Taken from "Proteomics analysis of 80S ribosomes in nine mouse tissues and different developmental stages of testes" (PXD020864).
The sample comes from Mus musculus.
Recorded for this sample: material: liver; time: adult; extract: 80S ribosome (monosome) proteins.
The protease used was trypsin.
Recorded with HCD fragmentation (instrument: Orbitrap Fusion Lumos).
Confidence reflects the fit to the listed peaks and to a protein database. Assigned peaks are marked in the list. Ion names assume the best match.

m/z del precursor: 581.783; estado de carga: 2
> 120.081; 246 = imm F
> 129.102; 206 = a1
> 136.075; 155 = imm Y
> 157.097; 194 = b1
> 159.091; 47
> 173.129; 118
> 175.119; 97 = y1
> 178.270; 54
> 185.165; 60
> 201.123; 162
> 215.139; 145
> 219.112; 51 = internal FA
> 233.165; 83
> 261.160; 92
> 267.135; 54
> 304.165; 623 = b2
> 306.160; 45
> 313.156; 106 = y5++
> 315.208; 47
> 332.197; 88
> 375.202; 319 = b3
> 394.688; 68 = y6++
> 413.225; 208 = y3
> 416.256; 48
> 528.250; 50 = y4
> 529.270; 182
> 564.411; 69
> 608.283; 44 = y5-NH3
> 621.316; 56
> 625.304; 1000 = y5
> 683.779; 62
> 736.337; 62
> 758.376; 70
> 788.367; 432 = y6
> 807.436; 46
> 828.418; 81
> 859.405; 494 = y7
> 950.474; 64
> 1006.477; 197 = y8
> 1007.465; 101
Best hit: [+43.0058]-LFAYPDTHR (fairly high)
Modifications: carbamylation on the N-terminus
Molecular formula: C53H75N15O15
Explained intensity: 71%
Bonds covered: 7 of 8
Precursor neutral mass: 1161.551 Da